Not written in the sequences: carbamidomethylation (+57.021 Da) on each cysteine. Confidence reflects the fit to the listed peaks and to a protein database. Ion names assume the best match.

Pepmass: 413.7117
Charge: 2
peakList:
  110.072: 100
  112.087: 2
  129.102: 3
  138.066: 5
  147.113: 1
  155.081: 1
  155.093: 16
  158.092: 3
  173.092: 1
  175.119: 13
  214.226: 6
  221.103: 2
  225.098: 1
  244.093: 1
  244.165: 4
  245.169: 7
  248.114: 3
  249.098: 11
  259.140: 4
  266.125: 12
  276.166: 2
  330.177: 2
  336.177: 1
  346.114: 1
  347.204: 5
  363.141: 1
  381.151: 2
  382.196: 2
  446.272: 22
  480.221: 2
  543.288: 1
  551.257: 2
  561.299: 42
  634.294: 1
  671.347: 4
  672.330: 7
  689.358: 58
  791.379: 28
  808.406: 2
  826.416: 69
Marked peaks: immonium H (110.072), precursor+ (826.416), y6+ (689.358), y5+ (561.299), y4+ (446.272), y1+ (175.119), b2+ (266.125), b2-NH3+ (249.098), y6-NH3+ (672.330), y3+ (347.204), y6-H2O+ (671.347), y2-NH3+ (259.140), y1-NH3+ (158.092), b2-H2O+ (248.114), b3+ (381.151), y3-NH3+ (330.177), immonium R-NH3 (112.087), b5+ (551.257), y2+ (276.166), b4+ (480.221), b3-H2O+ (363.141), y6-H2O++ (336.177), int AT-H2O (155.081), int AT (173.092), b6-H2O+ (634.294), int QD (244.093), y5-H2O+ (543.288)
Ranked matches: {"HQDVATR": 0.99}
Theoretical neutral mass: 825.4093 Da; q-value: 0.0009; Species: Homo sapiens; Neutral mass: 825.409 Da; Order not shown by the fragments: none

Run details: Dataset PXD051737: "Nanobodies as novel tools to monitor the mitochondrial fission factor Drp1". Sample organism: Homo sapiens. Sample details: strain: U2OS; material: cell lysate pull-down (bound fraction); extract: nanotrap immunoprecipitation. Digested with trypsin. Mass spectrometer: Q Exactive HF. The software merged each recognised isotope cluster into one peak at charge 1.